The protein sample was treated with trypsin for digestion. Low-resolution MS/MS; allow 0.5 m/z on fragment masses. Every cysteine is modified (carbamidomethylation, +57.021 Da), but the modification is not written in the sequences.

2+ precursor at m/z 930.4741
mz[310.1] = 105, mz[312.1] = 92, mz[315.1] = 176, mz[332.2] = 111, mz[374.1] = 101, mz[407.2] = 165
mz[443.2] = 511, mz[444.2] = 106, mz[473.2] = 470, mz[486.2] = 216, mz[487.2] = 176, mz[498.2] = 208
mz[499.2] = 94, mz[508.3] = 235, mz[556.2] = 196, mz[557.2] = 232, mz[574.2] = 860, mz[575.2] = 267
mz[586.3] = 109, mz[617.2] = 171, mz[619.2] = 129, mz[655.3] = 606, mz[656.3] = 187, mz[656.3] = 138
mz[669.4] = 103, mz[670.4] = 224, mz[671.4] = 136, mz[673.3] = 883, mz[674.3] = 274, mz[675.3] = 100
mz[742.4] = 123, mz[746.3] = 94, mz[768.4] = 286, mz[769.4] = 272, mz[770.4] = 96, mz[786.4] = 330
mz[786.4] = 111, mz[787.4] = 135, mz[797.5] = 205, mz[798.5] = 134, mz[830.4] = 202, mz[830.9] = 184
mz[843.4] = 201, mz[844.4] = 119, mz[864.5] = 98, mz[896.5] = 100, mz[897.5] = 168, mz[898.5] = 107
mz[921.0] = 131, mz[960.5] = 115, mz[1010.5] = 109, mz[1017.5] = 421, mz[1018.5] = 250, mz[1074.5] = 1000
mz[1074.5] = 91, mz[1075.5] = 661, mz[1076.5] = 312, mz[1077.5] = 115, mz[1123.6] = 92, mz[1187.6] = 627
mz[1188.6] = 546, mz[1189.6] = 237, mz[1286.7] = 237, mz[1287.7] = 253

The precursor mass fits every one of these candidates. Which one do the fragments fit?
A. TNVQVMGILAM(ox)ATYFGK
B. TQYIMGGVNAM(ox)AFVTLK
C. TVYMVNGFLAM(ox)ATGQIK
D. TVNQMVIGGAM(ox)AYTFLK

Option: D; peptide: TVNQMVIGGAM(ox)AYTFLK. Matched b and y ion counts: 6 for A, 2 for B, 2 for C and 17 for D.

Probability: 99%
Explained peaks: 1074.5 [y10+], 673.3 [b6+], 574.2 [b5+], 1187.6 [y11+], 655.3 [b6-H2O+], 1188.6 [y11+ 13C], 443.2 [b4+], 1017.5 [y9+], 786.4 [b7+], 768.4 [b7-H2O+], 674.3 [b6+ 13C], 575.2 [b5+ 13C], 1018.5 [y9+ 13C], 1286.7 [y12+], 508.3 [y4+], 557.2 [b5-NH3+], 830.4 [y15++], 843.4 [b8+], 556.2 [b5-H2O+], 315.1 [b3+], 407.2 [y3+], 671.4 [y5+], 742.4 [y6+], 844.4 [b8+ 13C], 960.5 [y8+], 444.2 [b4+ 13C]